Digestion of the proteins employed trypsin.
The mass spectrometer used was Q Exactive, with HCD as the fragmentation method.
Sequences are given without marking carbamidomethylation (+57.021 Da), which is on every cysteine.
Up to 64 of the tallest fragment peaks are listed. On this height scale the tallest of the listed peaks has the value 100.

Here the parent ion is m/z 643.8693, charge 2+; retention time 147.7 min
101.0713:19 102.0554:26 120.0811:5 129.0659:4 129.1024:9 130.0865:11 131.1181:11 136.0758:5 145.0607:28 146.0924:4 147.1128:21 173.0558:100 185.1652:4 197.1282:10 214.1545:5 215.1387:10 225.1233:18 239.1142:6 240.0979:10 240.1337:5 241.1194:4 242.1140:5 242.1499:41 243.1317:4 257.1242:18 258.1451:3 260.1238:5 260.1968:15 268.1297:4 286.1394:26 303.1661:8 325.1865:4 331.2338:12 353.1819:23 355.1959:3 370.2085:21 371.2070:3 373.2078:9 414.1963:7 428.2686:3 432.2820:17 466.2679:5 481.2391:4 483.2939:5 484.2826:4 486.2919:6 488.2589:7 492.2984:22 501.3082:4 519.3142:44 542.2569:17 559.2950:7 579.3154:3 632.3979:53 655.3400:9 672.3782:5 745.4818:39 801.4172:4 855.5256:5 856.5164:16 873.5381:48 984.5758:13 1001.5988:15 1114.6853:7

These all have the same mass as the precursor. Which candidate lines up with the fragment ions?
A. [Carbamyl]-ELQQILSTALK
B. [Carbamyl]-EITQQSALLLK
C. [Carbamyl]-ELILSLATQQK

Final answer: A, [Carbamyl]-ELQQILSTALK.

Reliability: 90%
Marked peaks:
101.0713: Q immonium
102.0554: E immonium
129.1024: y1-18
130.0865: y1-17
145.0607: a1
147.1128: y1
173.0558: b1
214.1545: int. LQ-28
242.1140: int. STA-18
242.1499: int. LQ
257.1242: int. QQ
258.1451: a2
260.1238: int. STA
260.1968: y2
268.1297: b2-18
286.1394: b2
331.2338: y3
370.2085: int. LQQ
373.2078: int. LSTA
414.1963: b3
428.2686: y8-18^2
432.2820: y4
483.2939: int. LQQI
492.2984: y9-18^2
501.3082: y9^2
519.3142: y5
542.2569: b4
632.3979: y6
655.3400: b5
745.4818: y7
855.5256: y8-18
856.5164: y8-17
873.5381: y8
984.5758: y9-17
1001.5988: y9
1114.6853: y10